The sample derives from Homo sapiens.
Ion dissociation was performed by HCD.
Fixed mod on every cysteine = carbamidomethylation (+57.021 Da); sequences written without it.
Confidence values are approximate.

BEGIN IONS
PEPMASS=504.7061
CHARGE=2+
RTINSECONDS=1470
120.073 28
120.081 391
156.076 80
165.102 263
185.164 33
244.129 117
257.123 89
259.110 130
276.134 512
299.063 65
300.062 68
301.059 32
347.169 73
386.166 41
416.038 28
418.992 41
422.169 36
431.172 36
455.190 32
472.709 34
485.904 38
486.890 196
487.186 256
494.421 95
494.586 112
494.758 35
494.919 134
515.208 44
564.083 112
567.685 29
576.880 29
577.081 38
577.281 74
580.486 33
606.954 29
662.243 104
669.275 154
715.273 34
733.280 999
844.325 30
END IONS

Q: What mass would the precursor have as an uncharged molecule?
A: The m/z less the proton mass (1.00728), all multiplied by 2, is 1007.398 Da.

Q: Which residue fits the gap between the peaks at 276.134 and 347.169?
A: Measured gap 71.035 versus residue mass 71.037: a match to alanine (A).

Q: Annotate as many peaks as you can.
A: immonium F (120.081), y1 (156.076), y2 (257.123), b2-NH3 (259.110), b2 (276.134), b3 (347.169), y3 (386.166), y7-H2O²⁺ (422.169), y7²⁺ (431.172), p-CH4SO²⁺ (472.709), y4 (515.208), y5 (662.243), y6-H2O (715.273), y6 (733.280)

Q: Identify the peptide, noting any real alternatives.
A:
- FQAM(+15.99)EETH (99%)

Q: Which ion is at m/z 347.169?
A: The m/z 347.169 peak is b3, meaning the first 3 residues (FQA), charge 1+.